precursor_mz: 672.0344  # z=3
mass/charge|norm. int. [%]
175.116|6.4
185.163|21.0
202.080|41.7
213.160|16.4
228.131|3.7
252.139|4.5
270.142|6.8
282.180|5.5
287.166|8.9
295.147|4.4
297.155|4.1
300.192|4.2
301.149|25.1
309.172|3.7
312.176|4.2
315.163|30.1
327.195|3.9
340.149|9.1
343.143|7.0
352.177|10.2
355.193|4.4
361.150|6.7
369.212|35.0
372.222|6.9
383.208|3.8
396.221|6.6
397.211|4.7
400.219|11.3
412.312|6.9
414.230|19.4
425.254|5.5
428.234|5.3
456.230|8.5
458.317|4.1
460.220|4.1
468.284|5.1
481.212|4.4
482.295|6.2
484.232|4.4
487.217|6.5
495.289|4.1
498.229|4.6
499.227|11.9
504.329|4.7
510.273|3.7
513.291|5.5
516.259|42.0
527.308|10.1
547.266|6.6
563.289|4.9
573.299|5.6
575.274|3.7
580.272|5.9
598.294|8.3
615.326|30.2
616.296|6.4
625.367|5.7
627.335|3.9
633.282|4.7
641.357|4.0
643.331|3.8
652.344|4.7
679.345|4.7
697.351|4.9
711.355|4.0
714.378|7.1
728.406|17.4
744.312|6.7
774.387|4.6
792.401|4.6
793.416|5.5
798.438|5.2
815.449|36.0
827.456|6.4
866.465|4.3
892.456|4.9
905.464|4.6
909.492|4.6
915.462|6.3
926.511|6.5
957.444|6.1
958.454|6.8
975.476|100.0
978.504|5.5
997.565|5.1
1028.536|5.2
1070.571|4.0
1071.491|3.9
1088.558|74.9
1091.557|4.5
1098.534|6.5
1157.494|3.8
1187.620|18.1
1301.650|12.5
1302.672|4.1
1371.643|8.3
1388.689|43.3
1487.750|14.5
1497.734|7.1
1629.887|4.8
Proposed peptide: VISNIVSNVIC[+57.0215]SLVFGHR [99%]
Elemental formula: C89H148N26O25S; Matched intensity: 66%; Backbone bonds with an ion: 15 of 17; Organism: Sparus aurata
Labelled peaks: [(975.476, "y8"), (1088.558, "y9"), (1388.689, "y12"), (516.259, "y4"), (202.080, "internal SN"), (815.449, "y7"), (615.326, "y5"), (315.163, "internal ISN"), (301.149, "internal VSN"), (185.163, "a2"), (414.230, "b4"), (1187.620, "y10"), (728.406, "y6"), (213.160, "b2"), (1487.750, "y13"), (1301.650, "y11"), (499.227, "y4-NH3"), (352.177, "y3-NH3"), (527.308, "b5"), (598.294, "y5-NH3"), (1371.643, "y12-NH3"), (958.454, "y8-NH3"), (361.150, "internal IC[+57.0215]S"), (396.221, "b4-H2O"), (926.511, "b9"), (175.116, "y1"), (827.456, "b8"), (957.444, "y8-H2O"), (282.180, "b3-H2O"), (798.438, "y7-NH3"), (892.456, "y16-H2O^2"), (397.211, "b4-NH3"), (909.492, "b9-NH3"), (792.401, "y14-NH3^2"), (295.147, "y2-NH3"), (300.192, "b3"), (312.176, "y2"), (460.220, "internal VIC[+57.0215]S"), (1070.571, "y9-H2O"), (228.131, "internal NI")]

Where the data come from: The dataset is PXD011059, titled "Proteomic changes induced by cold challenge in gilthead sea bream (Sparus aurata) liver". Sample origin: Sparus aurata. Conditions of this sample: material: liver (pool of three fish); time: t1 (end of 4-week cooling to 11 °C); medium: experimental feed formulation; setting: recirculating aquaculture system tanks; extract: urea/thiourea/CHAPS protein extract, filter-aided tryptic digest. Digestion was done with trypsin. The spectra were recorded on Q-Tof Ultima.